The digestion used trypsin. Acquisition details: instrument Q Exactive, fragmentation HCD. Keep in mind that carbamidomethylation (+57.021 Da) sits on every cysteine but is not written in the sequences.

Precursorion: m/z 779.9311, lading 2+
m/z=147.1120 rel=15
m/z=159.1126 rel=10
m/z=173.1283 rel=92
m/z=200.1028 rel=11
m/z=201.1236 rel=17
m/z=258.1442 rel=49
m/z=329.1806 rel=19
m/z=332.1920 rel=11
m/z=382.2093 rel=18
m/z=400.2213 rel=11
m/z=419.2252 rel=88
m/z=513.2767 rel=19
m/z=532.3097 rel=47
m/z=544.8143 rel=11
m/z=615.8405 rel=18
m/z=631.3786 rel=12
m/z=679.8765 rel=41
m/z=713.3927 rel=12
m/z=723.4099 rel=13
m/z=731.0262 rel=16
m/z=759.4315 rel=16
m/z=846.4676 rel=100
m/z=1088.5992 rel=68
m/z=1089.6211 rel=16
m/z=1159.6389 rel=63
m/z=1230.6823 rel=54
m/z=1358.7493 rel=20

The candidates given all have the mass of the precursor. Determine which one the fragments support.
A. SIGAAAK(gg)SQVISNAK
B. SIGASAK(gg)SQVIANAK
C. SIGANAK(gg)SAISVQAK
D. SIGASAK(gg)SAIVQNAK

A, which is SIGAAAK(gg)SQVISNAK.

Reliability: firm, 99%
Annotated peaks:
y1 147.1120
a2 173.1283
int GAA 200.1028
b2 201.1236
b3 258.1442
b4 329.1806
y3 332.1920
b5-H2O 382.2093
b5 400.2213
y4 419.2252
y5 532.3097
y9++ 544.8143
y11++ 615.8405
y6 631.3786
y13++ 679.8765
b7 713.3927
y7 759.4315
y8 846.4676
y9 1088.5992
y10 1159.6389
y11 1230.6823
y13 1358.7493